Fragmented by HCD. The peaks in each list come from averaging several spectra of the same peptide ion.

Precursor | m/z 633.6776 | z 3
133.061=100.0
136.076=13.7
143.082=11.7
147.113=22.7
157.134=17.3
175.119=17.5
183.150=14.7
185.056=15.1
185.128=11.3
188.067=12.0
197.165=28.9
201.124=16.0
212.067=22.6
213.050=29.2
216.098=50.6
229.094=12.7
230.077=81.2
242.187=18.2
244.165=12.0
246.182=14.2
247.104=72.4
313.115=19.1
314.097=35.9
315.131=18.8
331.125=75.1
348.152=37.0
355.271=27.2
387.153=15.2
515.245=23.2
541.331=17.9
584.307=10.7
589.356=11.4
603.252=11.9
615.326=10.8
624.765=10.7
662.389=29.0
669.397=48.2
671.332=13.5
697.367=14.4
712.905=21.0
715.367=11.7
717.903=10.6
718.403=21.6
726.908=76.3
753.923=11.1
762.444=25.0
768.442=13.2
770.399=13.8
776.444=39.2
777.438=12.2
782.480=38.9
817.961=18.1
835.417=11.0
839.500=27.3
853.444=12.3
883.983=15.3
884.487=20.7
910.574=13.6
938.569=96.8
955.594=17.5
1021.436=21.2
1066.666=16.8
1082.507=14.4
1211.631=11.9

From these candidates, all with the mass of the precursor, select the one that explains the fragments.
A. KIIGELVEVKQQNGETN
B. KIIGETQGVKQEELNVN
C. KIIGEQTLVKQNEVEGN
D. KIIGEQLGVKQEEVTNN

The peptide is KIIGEQLGVKQEEVTNN (D). Match counts for b and y ions: 5 for A, 6 for B, 6 for C and 15 for D.

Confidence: 99%
Annotation:
| m/z | ion |
|---|---|
| 133.061 | y1+ |
| 201.124 | internal VT |
| 216.098 | internal TN |
| 229.094 | y2-H2O+ |
| 230.077 | y2-NH3+ |
| 242.187 | b2+ |
| 247.104 | y2+ |
| 315.131 | internal GEQ |
| 331.125 | y3-NH3+ |
| 348.152 | y3+ |
| 355.271 | b3+ |
| 387.153 | internal QEE |
| 515.245 | internal KQEE |
| 541.331 | b5+ |
| 589.356 | b11-NH3++ |
| 662.389 | b12++ |
| 669.397 | b6+ |
| 671.332 | y12-NH3++ |
| 717.903 | b13-H2O++ |
| 718.403 | b13-NH3++ |
| 726.908 | b13++ |
| 776.444 | b14++ |
| 782.480 | b7+ |
| 817.961 | b15-H2O++ |
| 839.500 | b8+ |
| 883.983 | b16++ |
| 884.487 | b16++ iso1 |
| 910.574 | a9+ |
| 938.569 | b9+ |
| 1066.666 | b10+ |